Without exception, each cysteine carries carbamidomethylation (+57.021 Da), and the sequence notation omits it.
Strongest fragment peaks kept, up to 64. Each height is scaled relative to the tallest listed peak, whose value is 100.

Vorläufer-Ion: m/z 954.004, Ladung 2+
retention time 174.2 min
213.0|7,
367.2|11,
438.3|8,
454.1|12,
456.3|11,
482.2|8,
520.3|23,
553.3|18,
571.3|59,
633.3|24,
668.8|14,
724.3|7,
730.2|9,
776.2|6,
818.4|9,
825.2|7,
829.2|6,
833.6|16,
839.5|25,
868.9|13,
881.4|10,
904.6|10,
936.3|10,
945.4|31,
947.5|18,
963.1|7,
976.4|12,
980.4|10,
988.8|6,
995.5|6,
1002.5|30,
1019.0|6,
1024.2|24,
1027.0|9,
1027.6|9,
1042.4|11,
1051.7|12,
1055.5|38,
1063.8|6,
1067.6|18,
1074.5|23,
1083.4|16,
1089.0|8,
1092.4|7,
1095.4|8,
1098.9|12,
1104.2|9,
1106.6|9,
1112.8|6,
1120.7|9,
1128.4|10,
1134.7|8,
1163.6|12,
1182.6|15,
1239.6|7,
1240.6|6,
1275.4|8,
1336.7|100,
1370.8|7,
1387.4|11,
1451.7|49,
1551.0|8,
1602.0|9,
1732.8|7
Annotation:
438.3 → b5-H2O
456.3 → b5
520.3 → y4
553.3 → b6-H2O
571.3 → b6
633.3 → y5
668.8 → y12(2+)
776.2 → y14(2+)
833.6 → y7
868.9 → y16(2+)
904.6 → y8 or y17(2+)
945.4 → precursor-H2O(2+)
1067.6 → y9
1074.5 → b11
1182.6 → y10
1239.6 → y11
1240.6 → y11 M+1
1336.7 → y12
1451.7 → y13
1602.0 → b16
1732.8 → b17
Proposed peptide: VASVVDPGDYASILDVMR
Estimated confidence: 99%
Mods: none
Molecular formula: C83H135N21O28S
Bonds covered: 12 of 17
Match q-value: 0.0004
Protein match: AICARFT/IMPCHase bienzyme (dsmv_0224, S7UX99)
Protein positions: 197-214
Order not fixed by the main ion series: V1-A2, S3-V4, Y10-A11, S12-I13, D15-V16

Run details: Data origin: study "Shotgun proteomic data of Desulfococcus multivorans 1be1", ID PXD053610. The sample was prepared from Desulfococcus multivorans DSM 2059. Conditions of this sample: strain: 1be1 (DSM 2059); material: cells; extract: whole-cell lysate, tryptic digest (soluble proteins, shotgun). Digestion protease: trypsin. Measurements were performed with Bruker Daltonics amaZon series as the instrument. Fragments were measured at unit resolution, so match them within 0.5 m/z.